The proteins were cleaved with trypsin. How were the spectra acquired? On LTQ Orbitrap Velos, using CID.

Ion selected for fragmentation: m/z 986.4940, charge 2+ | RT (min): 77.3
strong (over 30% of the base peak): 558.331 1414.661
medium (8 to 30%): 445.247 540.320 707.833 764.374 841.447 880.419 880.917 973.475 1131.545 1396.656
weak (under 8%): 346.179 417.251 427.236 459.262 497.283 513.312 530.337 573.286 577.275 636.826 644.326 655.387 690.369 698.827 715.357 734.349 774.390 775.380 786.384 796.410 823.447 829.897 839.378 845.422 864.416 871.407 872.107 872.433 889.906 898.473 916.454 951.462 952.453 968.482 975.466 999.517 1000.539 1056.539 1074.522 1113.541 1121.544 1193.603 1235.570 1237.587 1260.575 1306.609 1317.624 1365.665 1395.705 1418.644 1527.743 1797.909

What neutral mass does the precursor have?
The calculation (m/z − 1.00728) × 2 returns 1970.973 Da.

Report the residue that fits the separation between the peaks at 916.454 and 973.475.
The interval measures 57.021 and matches glycine (G), residue mass 57.021.

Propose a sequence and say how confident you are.
1. VITMLPGEGTGPEICEAVR	0.99

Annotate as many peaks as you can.
346.179 internal ITM; 417.251 a4; 427.236 b4-18; 445.247 b4; 459.262 internal ITML; 530.337 a5; 540.320 b5-18; 558.331 b5; 577.275 y5; 655.387 b6; 698.827 y14-18^2; 707.833 y14^2; 764.374 y15^2; 829.897 y16^2; 841.447 b8; 871.407 y17-18^2; 880.419 y17^2; 880.917 y17^2 iso1; 898.473 b9; 916.454 y8; 973.475 y9; 999.517 b10; 1056.539 b11; 1074.522 y10; 1113.541 y11-18; 1131.545 y11; 1260.575 y12; 1395.705 b14; 1396.656 y14-18; 1414.661 y14; 1527.743 y15

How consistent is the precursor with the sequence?
Taking 986.4975 as the calculated m/z, the error equals -3.6 ppm.